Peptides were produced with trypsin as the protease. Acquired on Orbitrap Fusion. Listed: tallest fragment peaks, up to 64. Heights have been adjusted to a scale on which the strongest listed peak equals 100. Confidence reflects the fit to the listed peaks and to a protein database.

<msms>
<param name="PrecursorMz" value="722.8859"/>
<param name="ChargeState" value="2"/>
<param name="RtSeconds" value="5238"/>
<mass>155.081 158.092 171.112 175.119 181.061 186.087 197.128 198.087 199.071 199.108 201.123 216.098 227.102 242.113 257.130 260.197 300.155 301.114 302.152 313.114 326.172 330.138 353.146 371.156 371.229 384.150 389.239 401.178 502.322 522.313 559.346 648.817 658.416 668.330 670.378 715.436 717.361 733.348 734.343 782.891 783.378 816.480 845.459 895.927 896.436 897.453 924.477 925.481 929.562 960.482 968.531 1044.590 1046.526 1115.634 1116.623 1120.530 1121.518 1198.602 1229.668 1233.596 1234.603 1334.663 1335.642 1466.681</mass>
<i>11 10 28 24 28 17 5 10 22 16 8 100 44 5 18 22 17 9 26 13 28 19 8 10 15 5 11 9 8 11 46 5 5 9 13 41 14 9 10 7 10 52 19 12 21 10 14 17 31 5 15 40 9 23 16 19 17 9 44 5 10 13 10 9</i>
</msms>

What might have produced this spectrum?
SQNADLTGVGLELK - 99%

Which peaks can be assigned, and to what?
260.197 = y2, 389.239 = y3, 502.322 = y4, 559.346 = y5, 658.416 = y6, 715.436 = y7, 816.480 = y8, 929.562 = y9, 1044.590 = y10, 1115.634 = y11, 1229.668 = y12, 216.098 = b2, 330.138 = b3, 401.178 = b4, 371.229 = y3-H2O, 198.087 = b2-H2O, 199.071 = b2-NH3, 313.114 = b3-NH3, 384.150 = b4-NH3, 302.152 = a3, 158.092 = internal-NA-CO, 186.087 = internal-NA, 300.155 = internal-ADL, 301.114 = internal-NAD
Likely also present: GLMAPEVMTLC(cam)DKGNTQAAR, charge 3, m/z 721.68; its peaks: 171.112 = b2, 175.119 = y1, 717.361 = y7, 845.459 = y8, 960.482 = y9, 1233.596 = y11